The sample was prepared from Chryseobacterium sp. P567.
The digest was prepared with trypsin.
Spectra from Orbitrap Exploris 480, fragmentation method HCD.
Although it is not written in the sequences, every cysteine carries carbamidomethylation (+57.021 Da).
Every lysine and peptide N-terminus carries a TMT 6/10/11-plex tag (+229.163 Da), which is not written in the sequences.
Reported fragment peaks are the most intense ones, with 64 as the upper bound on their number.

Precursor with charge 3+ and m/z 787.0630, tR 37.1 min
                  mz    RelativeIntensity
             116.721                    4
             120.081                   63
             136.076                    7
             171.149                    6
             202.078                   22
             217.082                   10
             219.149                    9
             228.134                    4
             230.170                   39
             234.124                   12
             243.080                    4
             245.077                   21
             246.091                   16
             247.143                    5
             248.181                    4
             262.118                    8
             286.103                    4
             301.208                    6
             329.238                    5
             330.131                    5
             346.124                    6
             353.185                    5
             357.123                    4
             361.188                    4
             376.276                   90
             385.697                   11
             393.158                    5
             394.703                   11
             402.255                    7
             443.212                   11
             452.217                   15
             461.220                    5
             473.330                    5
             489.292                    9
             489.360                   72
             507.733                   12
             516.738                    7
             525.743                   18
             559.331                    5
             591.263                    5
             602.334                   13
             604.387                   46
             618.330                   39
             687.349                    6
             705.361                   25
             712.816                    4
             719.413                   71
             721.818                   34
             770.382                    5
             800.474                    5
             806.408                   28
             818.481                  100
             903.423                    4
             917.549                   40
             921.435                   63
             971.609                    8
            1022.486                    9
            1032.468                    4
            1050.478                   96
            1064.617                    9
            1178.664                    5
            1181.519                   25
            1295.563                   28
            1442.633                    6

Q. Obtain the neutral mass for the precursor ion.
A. In daltons, 2358.167, from (m/z − 1.00728) × 3.

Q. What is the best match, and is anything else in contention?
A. ATSESTDEMNFVVDDIK [0.99]

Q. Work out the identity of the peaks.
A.
- 376.276: y1
- 489.360: y2
- 604.387: y3
- 719.413: y4
- 818.481: y5
- 917.549: y6
- 1064.617: y7
- 1178.664: y8
- 301.208: b1
- 402.255: b2
- 489.292: b3
- 618.330: b4
- 705.361: b5
- 806.408: b6
- 921.435: b7
- 1050.478: b8
- 1181.519: b9
- 1295.563: b10
- 1442.633: b11
- 800.474: y5-H2O
- 687.349: b5-H2O
- 903.423: b7-H2O
- 1032.468: b8-H2O
- 1022.486: a8
- 217.082: int SE
- 219.149: int FV-CO
- 234.124: int NF-CO
- 245.077: int DE
- 246.091: int MN
- 247.143: int FV
- 262.118: int NF
- 330.131: int VDD
- 346.124: int TDE
- 361.188: int NFV
- 393.158: int MNF
- 443.212: int VDDI
- 120.081: imm(F)
- 230.170: cleaved tag

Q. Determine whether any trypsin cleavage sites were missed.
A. It has none.

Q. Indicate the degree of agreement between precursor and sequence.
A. The m/z calculates to 787.0628, so the error is +0.2 ppm.

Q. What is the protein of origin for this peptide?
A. Uncharacterized protein (EU348_03895, A0A411DJ26, Chryseobacterium indologenes), residues 95 to 111.